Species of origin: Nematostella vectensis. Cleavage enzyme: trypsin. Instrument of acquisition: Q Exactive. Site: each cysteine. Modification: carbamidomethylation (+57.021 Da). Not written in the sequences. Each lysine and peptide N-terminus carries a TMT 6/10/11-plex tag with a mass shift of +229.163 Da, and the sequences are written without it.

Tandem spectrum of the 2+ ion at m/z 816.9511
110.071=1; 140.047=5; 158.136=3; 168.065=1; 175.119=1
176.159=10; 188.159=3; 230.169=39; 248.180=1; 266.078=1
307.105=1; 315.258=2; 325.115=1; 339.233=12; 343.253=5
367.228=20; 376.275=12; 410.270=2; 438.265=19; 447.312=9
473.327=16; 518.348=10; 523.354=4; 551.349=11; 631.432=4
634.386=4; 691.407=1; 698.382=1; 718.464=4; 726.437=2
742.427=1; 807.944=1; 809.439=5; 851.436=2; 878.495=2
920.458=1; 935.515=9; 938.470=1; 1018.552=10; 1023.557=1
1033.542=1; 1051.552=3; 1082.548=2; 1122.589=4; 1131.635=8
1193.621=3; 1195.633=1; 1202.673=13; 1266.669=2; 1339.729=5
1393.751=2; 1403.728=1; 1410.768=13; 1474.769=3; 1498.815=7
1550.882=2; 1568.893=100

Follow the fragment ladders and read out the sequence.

From precursor m/z 816.9511 and charge 2+, the neutral mass comes to 1631.888 Da.

y fragments, read from the C-terminus, starting with one water and one proton (19.018):
y1 376.275: +357.257 = K(+229.16)
y2 447.312: +71.037 = A
y3 518.348: +71.036 = A
y4 631.432: +113.084 = L/I
y5 718.464: +87.032 = S
y6 878.495: +160.031 = C(+57.02)
y7 935.515: +57.020 = G
y8 1082.548: +147.033 = M(+15.99)
y9 1195.633: +113.085 = L/I
y10 1266.669: +71.036 = A
End of the y ladder to MH+: 366.23 = H with the terminal +229.16

b ions: N-terminus first, starting mass one proton (1.007):
b1 367.228: +366.221 = H with the terminal +229.16
b2 438.265: +71.037 = A
b3 551.349: +113.084 = L/I
b4 698.382: +147.033 = M(+15.99)

The matching peptide is HALM(+15.99)GCSIAAK; 1631.889 Da is its calculated mass. The steps do not tell L from I, so the letters chosen there are not shown by the ladders.

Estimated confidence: 99%
What each peak is: 376.275 -> y1 +K; 447.312 -> y2 +A; 518.348 -> y3 +A; 631.432 -> y4 +I; 718.464 -> y5 +S; 878.495 -> y6 +C; 935.515 -> y7 +G; 1082.548 -> y8 +M(+15.99); 1195.633 -> y9 +L; 1266.669 -> y10 +A; 367.228 -> b1 +H; 438.265 -> b2 +A; 551.349 -> b3 +L; 698.382 -> b4 +M(+15.99); 1018.552 -> y8-CH4SO; 1131.635 -> y9-CH4SO; 1202.673 -> y10-CH4SO; 634.386 -> b4-CH4SO; 691.407 -> b5-CH4SO; 851.436 -> b6-CH4SO; 938.470 -> b7-CH4SO; 1051.552 -> b8-CH4SO; 1122.589 -> b9-CH4SO; 1193.621 -> b10-CH4SO; 339.233 -> a1; 410.270 -> a2; 523.354 -> a3; 807.944 -> prec-H2O²⁺; 110.071 -> H immonium; 230.169 -> intact tag